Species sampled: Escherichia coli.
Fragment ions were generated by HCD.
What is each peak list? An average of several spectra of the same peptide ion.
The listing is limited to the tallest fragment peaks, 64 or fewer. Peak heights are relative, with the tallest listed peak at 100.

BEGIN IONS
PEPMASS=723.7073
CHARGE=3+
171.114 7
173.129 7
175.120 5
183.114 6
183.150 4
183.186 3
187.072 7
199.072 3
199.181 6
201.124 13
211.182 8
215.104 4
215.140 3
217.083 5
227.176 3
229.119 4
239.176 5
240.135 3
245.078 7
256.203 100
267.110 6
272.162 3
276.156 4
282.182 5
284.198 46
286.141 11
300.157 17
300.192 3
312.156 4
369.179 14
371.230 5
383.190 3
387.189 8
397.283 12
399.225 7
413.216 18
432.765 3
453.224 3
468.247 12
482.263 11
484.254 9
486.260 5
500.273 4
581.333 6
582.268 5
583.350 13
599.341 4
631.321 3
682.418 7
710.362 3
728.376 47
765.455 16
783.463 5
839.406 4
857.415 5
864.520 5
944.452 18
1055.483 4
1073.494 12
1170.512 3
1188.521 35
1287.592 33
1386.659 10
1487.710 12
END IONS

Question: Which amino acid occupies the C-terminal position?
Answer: That is lysine (K).

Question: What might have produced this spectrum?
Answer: (cam)-ILIGEVTVVDESEPFAHEK
Probability correct: 99%
Lower-ranked matches: n/a

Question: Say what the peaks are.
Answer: 256.203 a_2, 728.376 y_6, 284.198 b_2, 1188.521 y_10, 1287.592 y_11, 944.452 y_8, 413.216 y_3, 300.157 int IGE, 765.455 b_7-18, 583.350 b_5, 201.124 int VT, 397.283 b_3, 1073.494 y_9, 1487.710 y_13, 286.141 int GEV, 1386.659 y_12, 484.254 y_4, 387.189 int GEVT, 399.225 int IGEV, 682.418 b_6, 173.129 int VT-28, 187.072 int GE, 171.114 b_1, 245.078 int DE, 183.114 int VT-18, 199.181 int LI-28, 267.110 int HE, 857.415 y_7, 783.463 b_7, 582.268 int PFAHE, 282.182 int VTV-18, 217.083 int ES, 864.520 b_8-18, 229.119 int EV, 839.406 y_7-18, 1055.483 y_9-18, 276.156 y_2, 215.104 int VD, 631.321 y_5, 1170.512 y_10-18, 453.224 int PFAH, 227.176 int LI, 199.072 int ES-18, 300.192 int VTV, 710.362 y_6-18